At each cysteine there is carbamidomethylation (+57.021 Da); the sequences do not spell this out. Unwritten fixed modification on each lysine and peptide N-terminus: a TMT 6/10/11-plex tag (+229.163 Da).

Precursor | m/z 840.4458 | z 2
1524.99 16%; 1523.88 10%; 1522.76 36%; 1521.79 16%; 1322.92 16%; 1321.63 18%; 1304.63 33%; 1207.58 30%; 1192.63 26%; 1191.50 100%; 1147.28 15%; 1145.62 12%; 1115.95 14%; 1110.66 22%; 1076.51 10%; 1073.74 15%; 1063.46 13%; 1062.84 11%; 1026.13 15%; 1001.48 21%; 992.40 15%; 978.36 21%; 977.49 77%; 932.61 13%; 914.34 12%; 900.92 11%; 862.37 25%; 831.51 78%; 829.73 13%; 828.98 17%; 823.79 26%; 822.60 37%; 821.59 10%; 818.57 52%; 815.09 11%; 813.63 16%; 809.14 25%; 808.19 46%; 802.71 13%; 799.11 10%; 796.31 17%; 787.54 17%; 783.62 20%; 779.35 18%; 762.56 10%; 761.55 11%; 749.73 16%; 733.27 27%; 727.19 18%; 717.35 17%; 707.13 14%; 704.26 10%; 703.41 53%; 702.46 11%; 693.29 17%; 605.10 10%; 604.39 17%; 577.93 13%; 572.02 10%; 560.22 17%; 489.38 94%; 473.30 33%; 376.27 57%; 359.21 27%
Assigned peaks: 359.21 -> b1 | 376.27 -> y1 | 473.30 -> b2 | 489.38 -> y2 | 604.39 -> y3 | 703.41 -> y4 | 704.26 -> y4 isotope | 733.27 -> b4 | 818.57 -> y5 | 831.51 -> precursor-H2O²⁺ | 862.37 -> b5 | 977.49 -> b6 | 978.36 -> b6 isotope | 1076.51 -> b7 | 1110.66 -> y7 | 1191.50 -> b8 | 1192.63 -> b8 isotope | 1207.58 -> y8 | 1304.63 -> b9 | 1321.63 -> y9
Putative IDs:
1. ENPYEDVDLK | almost certain, 99%
Mods: only the fixed ones | Mass error: -2.9 ppm | Bond coverage: 9 of 9 | Observed mass: 1678.877 Da | Order taken from the database: none

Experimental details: Sample species: Homo sapiens. Cleavage enzyme: trypsin. Instrument: Orbitrap Fusion (fragmentation by CID). Expect fragment mass errors of up to 0.5 m/z.